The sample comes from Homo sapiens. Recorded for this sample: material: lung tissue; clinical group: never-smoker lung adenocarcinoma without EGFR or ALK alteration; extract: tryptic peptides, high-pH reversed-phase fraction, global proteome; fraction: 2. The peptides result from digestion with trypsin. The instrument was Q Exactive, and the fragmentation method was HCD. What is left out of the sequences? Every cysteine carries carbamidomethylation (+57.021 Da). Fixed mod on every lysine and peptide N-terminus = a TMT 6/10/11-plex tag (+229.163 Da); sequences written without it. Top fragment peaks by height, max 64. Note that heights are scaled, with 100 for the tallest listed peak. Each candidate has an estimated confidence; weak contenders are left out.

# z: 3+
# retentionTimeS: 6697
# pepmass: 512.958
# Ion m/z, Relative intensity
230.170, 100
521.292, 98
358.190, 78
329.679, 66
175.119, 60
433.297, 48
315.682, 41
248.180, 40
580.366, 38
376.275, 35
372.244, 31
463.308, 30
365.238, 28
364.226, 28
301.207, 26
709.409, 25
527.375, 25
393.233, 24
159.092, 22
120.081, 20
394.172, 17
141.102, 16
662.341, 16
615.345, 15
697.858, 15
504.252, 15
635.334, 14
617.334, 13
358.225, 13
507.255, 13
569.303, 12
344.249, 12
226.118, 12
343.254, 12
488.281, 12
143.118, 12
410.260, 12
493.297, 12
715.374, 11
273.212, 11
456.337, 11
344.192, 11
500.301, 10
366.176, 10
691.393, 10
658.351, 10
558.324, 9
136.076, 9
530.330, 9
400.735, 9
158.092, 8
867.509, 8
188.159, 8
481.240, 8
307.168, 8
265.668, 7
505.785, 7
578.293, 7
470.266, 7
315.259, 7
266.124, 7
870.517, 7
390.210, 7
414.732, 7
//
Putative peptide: YQHGLEFGK, near certain, 99%
Backbone bonds with an ion: 8 of 8
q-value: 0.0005
From protein: N-alpha-acetyltransferase 25, NatB auxiliary subunit (NAA25, Q14CX7)
Position in protein: 446-454
Organism: Homo sapiens
Fragment assignments: [(376.275, "y(1)"), (433.297, "y(2)"), (580.366, "y(3)"), (709.409, "y(4)"), (393.233, "b(1)"), (521.292, "b(2)"), (658.351, "b(3)"), (329.679, "b(3)^2"), (715.374, "b(4)"), (358.190, "b(4)^2"), (414.732, "b(5)^2"), (691.393, "y(4)-H2O"), (365.238, "a(1)"), (493.297, "a(2)"), (120.081, "immonium F"), (136.076, "immonium Y"), (230.170, "intact tag")]